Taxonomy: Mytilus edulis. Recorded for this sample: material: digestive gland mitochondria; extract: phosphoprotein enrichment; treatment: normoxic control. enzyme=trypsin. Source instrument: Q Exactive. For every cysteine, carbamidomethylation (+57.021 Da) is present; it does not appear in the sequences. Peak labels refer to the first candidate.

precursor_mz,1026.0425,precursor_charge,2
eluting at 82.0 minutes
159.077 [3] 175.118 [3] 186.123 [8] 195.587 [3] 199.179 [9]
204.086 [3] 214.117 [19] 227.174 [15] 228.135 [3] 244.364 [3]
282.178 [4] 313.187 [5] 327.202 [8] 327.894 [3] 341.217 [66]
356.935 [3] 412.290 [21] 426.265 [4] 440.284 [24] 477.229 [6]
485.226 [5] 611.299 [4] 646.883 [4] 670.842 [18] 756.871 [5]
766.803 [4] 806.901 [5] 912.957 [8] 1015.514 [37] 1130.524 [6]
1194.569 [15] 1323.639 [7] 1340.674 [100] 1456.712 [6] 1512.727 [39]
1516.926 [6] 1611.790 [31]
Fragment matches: 186.123 [int. NV-CO], 199.179 [a(2)+], 214.117 [int. NV], 227.174 [b(2)+], 228.135 [int. IN], 313.187 [int. NVV], 327.202 [int. INV], 341.217 [b(3)+], 412.290 [a(4)+], 440.284 [b(4)+], 477.229 [y(4)+], 670.842 [y(12)++], 756.871 [y(14)++], 912.957 [y(17)++], 1015.514 [y(9)+], 1323.639 [y(12)-NH3+], 1340.674 [y(12)+], 1512.727 [y(14)+], 1611.790 [y(15)+]
First choice: IINVVGDPIDERGPVNTDK (confidence 90%)
Chemical formula: C88H147N25O31 | Error: +0.5 ppm | Intensity explained: 84% | Backbone bonds with an ion: 7 of 18